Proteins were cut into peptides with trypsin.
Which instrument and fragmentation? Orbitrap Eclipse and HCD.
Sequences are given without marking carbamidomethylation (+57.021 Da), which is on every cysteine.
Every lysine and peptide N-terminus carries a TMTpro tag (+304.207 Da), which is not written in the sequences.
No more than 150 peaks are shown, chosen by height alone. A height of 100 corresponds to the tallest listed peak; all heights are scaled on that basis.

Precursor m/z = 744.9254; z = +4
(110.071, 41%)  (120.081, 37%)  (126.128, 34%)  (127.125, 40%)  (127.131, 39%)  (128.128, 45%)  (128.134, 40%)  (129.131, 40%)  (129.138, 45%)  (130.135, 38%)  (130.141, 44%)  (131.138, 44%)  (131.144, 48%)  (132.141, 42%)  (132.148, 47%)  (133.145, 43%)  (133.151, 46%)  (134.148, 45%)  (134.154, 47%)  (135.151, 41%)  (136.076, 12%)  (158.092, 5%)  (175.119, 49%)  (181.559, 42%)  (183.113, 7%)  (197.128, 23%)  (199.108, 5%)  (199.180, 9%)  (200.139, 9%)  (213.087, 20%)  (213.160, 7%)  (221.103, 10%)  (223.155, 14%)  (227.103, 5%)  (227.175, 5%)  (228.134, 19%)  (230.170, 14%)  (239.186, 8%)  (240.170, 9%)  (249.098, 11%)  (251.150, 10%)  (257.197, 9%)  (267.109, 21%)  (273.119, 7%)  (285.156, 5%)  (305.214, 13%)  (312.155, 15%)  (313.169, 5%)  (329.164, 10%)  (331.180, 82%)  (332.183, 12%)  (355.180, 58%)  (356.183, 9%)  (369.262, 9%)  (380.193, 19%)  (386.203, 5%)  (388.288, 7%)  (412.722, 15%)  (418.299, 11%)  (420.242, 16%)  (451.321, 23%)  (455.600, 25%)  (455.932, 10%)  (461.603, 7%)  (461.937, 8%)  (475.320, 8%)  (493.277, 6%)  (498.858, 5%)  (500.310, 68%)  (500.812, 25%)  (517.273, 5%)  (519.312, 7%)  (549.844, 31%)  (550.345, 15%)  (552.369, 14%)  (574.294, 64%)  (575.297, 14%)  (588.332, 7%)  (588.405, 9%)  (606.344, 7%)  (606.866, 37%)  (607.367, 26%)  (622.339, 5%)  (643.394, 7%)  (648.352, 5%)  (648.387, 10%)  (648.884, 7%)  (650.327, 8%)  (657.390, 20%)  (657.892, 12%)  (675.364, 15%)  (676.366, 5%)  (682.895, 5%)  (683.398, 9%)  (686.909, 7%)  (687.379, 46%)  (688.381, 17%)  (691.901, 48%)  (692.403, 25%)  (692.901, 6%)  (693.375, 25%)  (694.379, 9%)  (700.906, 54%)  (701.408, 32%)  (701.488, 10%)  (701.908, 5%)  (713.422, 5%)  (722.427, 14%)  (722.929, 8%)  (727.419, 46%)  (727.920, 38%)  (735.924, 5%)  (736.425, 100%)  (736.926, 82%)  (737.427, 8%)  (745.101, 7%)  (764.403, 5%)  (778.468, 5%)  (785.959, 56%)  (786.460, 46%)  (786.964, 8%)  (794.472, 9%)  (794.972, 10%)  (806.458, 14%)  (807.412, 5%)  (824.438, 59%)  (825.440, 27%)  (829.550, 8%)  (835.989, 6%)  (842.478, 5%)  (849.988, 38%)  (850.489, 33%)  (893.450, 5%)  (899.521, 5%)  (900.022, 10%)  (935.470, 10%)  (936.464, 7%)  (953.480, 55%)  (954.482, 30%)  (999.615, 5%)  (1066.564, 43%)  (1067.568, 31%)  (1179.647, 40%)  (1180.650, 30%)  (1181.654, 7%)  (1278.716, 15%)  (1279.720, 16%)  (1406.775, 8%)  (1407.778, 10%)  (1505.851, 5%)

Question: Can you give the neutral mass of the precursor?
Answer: Result 2975.672 Da; calc: (m/z − 1.00728) × 4.

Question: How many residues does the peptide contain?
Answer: 21 amino acid residues.

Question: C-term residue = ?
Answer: Arginine, i.e. R.

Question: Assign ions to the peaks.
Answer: 110.071 H immonium | 120.081 F immonium | 126.128 reporter ion | 127.125 reporter ion | 127.131 reporter ion | 128.128 reporter ion | 128.134 reporter ion | 129.131 reporter ion | 129.138 reporter ion | 130.135 reporter ion | 130.141 reporter ion | 131.138 reporter ion | 131.144 reporter ion | 132.141 reporter ion | 132.148 reporter ion | 133.145 reporter ion | 133.151 reporter ion | 134.148 reporter ion | 134.154 reporter ion | 135.151 reporter ion | 158.092 y1-NH3 | 175.119 y1 | 199.180 internal LI-CO | 200.139 internal VQ-CO | 213.160 internal VL | 223.155 internal HI-CO | 227.175 internal LI | 228.134 internal VQ | 249.098 internal EH-H2O | 251.150 internal HI | 267.109 internal EH | 273.119 y2-NH3 | 285.156 internal IGN | 305.214 cleaved tag | 369.262 b1^2 | 380.193 internal IEH | 386.203 y3-NH3 | 412.722 y7^2 | 493.277 internal LIEH | 500.310 b3^2 | 500.812 b3^2 13C | 517.273 y4 | 549.844 b4^2 | 550.345 b4^2 13C | 574.294 y5 | 575.297 y5 13C | 606.866 b5^2 | 607.367 b5^2 13C | 648.387 b6-H2O^2 | 648.884 b6-H2O^2 13C | 657.390 b6^2 | 657.892 b6^2 13C | 687.379 y6 | 688.381 y6 13C | 691.901 b7-H2O^2 | 692.403 b7-H2O^2 13C | 692.901 b7-H2O^2 13C2 | 700.906 b7^2 | 701.408 b7^2 13C | 701.908 b7^2 13C2 | 727.419 b8-H2O^2 | 727.920 b8-H2O^2 13C | 736.425 b8^2 | 736.926 b8^2 13C | 737.427 b8^2 13C2 | 785.959 b9^2 | 786.460 b9^2 13C | 786.964 b9^2 13C2 | 807.412 y7-NH3 | 824.438 y7 | 825.440 y7 13C | 849.988 b10^2 | 850.489 b10^2 13C | 899.521 b11^2 | 900.022 b11^2 13C | 935.470 y8-H2O | 953.480 y8 | 954.482 y8 13C | 999.615 b3 | 1066.564 y9 | 1067.568 y9 13C | 1179.647 y10 | 1180.650 y10 13C | 1181.654 y10 13C2 | 1278.716 y11 | 1279.720 y11 13C | 1406.775 y12 | 1407.778 y12 13C | 1505.851 y13

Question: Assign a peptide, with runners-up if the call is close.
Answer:
#1 KFDVNTSAVQVLIEHIGNLDR | 99%

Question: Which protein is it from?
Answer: Clathrin heavy chain 1 (CLTC, Q00610), residues 1074 to 1094.

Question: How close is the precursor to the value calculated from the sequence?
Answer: Computed m/z 744.9245, giving +1.2 ppm error.

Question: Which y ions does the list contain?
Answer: y1, y4, y5, y6, y7, y8, y9, y10, y11, y12 and y13.